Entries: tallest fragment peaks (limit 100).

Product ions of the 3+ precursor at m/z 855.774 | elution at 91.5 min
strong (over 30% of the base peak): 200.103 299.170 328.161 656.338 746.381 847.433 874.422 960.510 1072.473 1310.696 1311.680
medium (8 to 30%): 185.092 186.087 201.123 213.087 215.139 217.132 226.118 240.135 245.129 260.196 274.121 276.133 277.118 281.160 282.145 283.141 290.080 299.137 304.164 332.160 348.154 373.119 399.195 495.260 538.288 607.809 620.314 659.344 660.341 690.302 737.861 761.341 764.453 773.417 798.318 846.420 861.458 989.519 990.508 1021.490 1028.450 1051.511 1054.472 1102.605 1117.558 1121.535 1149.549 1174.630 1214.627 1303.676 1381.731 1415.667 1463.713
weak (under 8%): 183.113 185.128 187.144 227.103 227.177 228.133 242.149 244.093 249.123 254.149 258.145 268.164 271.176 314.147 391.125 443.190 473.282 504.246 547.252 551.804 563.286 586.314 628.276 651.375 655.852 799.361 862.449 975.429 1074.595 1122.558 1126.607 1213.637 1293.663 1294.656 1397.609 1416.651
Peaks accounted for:
y(4)	473.282
y(6) +GE	659.344
y(7) +S	746.381
y(8) +T	847.433
y(9) +L	960.510
y(11) +TI	1174.630
y(12) +E	1303.676
y(13) +C[Carbamidomethyl]	1463.713
b(2) +[Carbamidomethyl]-IP	268.164
b(5) +QSH	620.314
b(7) +IQ	861.458
b(8) +Q	989.519
b(8)++	495.260
b(9) +I	1102.605
b(9)++	551.804
b(12)-H2O++	737.861
NLA internal	299.170
C[Carbamidomethyl]ET-H2O internal	373.119
C[Carbamidomethyl]ET internal	391.125
Best match: [Carbamidomethyl]-IPQSHIQQIC[Carbamidomethyl]ETILTSGENLAR, 60%
Neutral mass: 2564.300 Da

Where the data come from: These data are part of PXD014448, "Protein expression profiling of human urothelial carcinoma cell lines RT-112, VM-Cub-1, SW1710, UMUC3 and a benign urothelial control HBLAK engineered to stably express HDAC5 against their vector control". The sample comes from Homo sapiens. Cells lysed in urea/thiourea/CHAPS buffer, proteins stacked in acrylamide gel, in-gel trypsin digestion; label-free LC-MS on Ultimate 3000 RSLC with 2 h gradient and Q Exactive Plus, data-dependent top10; MaxQuant LFQ. Conditions of this sample: strain: UM-UC-3; material: cultured cells; genotype: empty vector control; health: urothelial carcinoma; medium: DMEM GlutaMAX with 10% fetal calf serum. Enzyme used for proteolysis: trypsin. These are HCD spectra.